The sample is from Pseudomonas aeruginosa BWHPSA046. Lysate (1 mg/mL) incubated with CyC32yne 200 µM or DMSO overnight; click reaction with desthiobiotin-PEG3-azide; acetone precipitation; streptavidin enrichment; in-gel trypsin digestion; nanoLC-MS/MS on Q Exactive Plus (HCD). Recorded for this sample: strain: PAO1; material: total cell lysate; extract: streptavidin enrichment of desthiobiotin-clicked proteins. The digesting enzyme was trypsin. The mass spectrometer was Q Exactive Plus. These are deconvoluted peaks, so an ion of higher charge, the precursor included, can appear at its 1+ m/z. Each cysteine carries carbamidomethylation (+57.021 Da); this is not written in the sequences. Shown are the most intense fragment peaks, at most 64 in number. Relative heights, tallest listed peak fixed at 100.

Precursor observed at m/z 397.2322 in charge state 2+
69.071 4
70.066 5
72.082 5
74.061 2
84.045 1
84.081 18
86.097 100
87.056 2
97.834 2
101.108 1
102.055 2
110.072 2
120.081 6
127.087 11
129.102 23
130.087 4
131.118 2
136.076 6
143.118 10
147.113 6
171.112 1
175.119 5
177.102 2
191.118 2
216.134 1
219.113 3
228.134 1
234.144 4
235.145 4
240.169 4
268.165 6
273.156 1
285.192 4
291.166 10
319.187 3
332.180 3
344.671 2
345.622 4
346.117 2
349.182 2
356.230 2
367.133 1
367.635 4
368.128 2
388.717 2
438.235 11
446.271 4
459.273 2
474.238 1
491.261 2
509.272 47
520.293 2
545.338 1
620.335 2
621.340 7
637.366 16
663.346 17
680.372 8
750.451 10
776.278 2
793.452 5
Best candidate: IK[Carbamyl]AFGSK
Certainty: 60%
Not ruled out: [Carbamyl]-IKAFGSK [25%]
Same sequence; the site is what is uncertain.
Fragment ions, taking the likeliest candidate: y1 (147.113), y2 (234.144), y3 (291.166), y4 (438.235), y5 (509.272), y6 (680.372), b2 (285.192), b3 (356.230), y1-H2O (129.102), y1-NH3 (130.087), y2-H2O (216.134), y3-H2O (273.156), y5-H2O (491.261), y6-NH3 (663.346), y6-NH3++ (332.180), b2-NH3 (268.165), precursor-NH3++ (388.717), precursor (793.452), int. AF-CO (191.118), int. AF (219.113), imm(K-NH3) (84.081), imm(L/I) (86.097), imm(K) (101.108), imm(F) (120.081)